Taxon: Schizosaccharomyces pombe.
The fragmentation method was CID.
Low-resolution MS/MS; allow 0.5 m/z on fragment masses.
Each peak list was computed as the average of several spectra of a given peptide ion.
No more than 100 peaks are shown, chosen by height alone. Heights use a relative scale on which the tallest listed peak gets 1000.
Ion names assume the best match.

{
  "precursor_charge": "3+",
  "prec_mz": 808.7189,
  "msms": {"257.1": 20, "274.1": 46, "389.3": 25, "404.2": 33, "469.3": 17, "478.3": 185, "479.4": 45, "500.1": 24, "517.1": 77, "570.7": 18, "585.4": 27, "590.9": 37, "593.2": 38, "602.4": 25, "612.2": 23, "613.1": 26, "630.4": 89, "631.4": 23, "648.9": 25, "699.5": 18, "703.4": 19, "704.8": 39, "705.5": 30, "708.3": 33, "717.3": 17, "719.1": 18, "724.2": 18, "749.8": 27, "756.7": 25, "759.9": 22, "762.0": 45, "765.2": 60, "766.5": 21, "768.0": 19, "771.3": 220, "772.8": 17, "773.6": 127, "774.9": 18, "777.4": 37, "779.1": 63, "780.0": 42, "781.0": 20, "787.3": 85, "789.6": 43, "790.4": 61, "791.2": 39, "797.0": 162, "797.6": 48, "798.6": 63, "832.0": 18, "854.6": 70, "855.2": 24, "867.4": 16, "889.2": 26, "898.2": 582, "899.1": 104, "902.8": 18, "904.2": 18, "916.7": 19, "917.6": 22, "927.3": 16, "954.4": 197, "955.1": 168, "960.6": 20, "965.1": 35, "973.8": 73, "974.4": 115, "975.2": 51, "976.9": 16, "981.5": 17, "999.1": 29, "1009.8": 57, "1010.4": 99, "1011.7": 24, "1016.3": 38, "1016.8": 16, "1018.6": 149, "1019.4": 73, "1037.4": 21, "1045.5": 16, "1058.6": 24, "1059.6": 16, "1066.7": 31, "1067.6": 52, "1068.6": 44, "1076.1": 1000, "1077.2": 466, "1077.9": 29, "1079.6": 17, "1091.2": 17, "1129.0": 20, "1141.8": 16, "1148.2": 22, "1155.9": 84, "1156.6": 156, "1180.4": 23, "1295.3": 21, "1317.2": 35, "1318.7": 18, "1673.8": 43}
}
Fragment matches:
| m/z | ion |
|---|---|
| 478.3 | y4 |
| 708.3 | y6 |
| 590.9 | y10++ |
| 704.8 | y12++ |
| 797.0 | y14++ |
| 854.6 | y15++ |
| 898.2 | y16++ |
| 954.4 | y17++ |
| 1018.6 | y18++ |
| 1076.1 | y19++ |
| 1155.9 | y20++ |
| 771.3 | y20+++ |
| 274.1 | b2 |
| 389.3 | b3 |
| 517.1 | b4 |
| 630.4 | b5 |
| 974.4 | b17++ |
| 479.4 | y4 isotope |
| 631.4 | b5 isotope |
Proposed peptide: IC[+57.0215]DQISDAILDAC[+57.0215]LKDDPFSK, 99%
Modified residues: carbamidomethylation on C2 and carbamidomethylation on C13
Molecular formula: C103H166N26O37S2
Share of listed intensity explained: 49%
Protein match: S-adenosylmethionine synthase (sam1, O60198)
Taxon: Schizosaccharomyces pombe